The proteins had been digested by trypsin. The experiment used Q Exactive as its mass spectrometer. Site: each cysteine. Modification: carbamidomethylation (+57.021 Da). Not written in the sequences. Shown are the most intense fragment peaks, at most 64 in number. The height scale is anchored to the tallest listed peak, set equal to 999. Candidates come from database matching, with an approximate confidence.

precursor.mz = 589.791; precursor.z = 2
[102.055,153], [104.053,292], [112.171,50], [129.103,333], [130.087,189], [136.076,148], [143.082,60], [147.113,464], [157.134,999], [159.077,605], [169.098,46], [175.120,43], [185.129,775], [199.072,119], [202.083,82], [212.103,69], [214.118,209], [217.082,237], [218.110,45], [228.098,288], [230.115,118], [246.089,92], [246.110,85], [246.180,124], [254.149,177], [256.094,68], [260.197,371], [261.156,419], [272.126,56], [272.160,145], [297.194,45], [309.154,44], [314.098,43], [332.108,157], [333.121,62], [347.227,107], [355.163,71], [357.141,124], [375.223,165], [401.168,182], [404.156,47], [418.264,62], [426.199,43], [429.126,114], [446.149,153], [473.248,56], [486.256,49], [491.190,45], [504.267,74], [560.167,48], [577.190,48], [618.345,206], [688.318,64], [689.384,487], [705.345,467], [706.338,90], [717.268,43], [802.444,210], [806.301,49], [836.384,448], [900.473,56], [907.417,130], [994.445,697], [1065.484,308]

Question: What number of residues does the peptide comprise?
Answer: 11 residues in total.

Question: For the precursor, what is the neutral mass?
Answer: Using (m/z − 1.00728) × 2, the mass is 1177.567 Da.

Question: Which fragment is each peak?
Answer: 157.134 a2; 185.129 b2; 994.445 y9; 705.345 y6; 147.113 y1; 836.384 y7; 260.197 y2; 129.103 y1-H2O; 1065.484 y10; 104.053 M immonium; 217.082 int SE; 130.087 y1-NH3; 254.149 b3-H2O; 375.223 y3; 332.108 int SED; 446.149 int NSED; 102.055 E immonium; 272.160 b3; 907.417 y8; 199.072 int SE-H2O; 230.115 int ASA; 246.089 int MN; 202.083 int NS; 504.267 y4; 212.103 int ASA-H2O; 688.318 y6-NH3; 333.121 int MNS; 486.256 y4-H2O; 314.098 int SED-H2O

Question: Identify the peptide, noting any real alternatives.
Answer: IASAMNSEDLK
Conf.: near certain
Further peaks fit a co-eluting peptide: TGSELAAEATVK, charge 2, m/z 588.81; its peaks: 159.077 b2; 246.110 b3; 246.180 y2; 347.227 y3; 418.264 y4; 618.345 y6; 689.384 y7